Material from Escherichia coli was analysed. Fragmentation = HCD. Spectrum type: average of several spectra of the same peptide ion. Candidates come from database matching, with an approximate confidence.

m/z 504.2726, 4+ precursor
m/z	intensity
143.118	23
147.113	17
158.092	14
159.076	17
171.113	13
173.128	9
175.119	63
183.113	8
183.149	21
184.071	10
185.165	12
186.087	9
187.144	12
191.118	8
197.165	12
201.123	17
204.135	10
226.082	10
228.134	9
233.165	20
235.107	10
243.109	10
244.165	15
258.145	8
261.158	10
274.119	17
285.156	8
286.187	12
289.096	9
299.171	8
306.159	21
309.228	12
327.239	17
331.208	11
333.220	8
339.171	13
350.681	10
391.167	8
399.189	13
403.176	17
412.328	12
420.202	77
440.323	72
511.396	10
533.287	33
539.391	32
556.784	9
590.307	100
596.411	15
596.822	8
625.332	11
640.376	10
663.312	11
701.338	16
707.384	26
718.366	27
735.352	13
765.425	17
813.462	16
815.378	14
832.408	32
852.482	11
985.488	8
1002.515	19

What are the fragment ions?
175.119 y1, 306.159 y2, 420.202 y3, 533.287 y4, 590.307 y5, 718.366 y6, 832.408 y7, 1002.515 y9, 327.239 b3, 440.323 b4, 539.391 b5, 596.411 b6, 813.462 b8, 158.092 y1-NH3, 403.176 y3-NH3, 701.338 y6-NH3, 815.378 y7-NH3, 985.488 y9-NH3, 309.228 b3-H2O, 412.328 a4, 511.396 a5, 143.118 internal-GL-CO, 171.113 internal-GL, 186.087 internal-QG, 228.134 internal-LN, 243.109 internal-NQ, 285.156 internal-GLN, 289.096 internal-C(+57.02)GA, 299.171 internal-QGL

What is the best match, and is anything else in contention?
#1 KVVIVGC(+57.02)GAQGLNQGLNMR (prob. 0.99)

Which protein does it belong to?
Ketol-acid reductoisomerase (NADP(+)) (ilvC, P05793), residues 39 to 57.

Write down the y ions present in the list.
y1, y2, y3, y4, y5, y6, y7 and y9.